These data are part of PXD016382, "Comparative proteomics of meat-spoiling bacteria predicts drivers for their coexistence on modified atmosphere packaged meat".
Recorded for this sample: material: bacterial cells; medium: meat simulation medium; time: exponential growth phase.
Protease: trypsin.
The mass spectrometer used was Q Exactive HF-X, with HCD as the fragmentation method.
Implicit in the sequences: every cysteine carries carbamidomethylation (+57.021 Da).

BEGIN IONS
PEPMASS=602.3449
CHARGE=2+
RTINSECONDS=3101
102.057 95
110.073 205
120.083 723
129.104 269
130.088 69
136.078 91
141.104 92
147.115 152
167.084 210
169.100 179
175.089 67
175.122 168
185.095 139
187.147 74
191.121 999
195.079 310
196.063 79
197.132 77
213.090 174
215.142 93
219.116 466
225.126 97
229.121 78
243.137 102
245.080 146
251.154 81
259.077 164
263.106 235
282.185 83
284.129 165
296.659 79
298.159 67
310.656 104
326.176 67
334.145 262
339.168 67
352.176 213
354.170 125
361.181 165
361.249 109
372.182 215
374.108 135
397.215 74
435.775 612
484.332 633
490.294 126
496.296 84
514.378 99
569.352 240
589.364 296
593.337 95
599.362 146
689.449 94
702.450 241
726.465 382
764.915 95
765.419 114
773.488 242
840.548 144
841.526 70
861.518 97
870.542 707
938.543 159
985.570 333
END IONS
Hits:
1. AFDPAIVETIK (near certain, 99%)
Mods: none
Elemental formula: C56H90N12O17
Calculated mass: 1202.6547 Da
Matched intensity: 58%
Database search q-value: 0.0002
Species: Brochothrix thermosphacta
Residues the ladder does not order: A1-F2, T9-I10
Peak annotations:
102.057: immonium E
120.083: immonium F
129.104: y1-H2O
130.088: y1-NH3
141.104: internal-PA-CO
147.115: y1
169.100: internal-PA
185.095: internal-DP-CO
187.147: internal-TI-CO
191.121: a2
197.132: internal-TI-H2O
213.090: internal-DP
215.142: internal-TI
219.116: b2
229.121: internal-VE
263.106: internal-FD
282.185: internal-PAI
284.129: internal-DPA
334.145: b3
361.249: y3
397.215: internal-DPAI
435.775: y8++
490.294: y4
589.364: y5
593.337: p-H2O++
702.450: y6
773.488: y7
870.542: y8
985.570: y9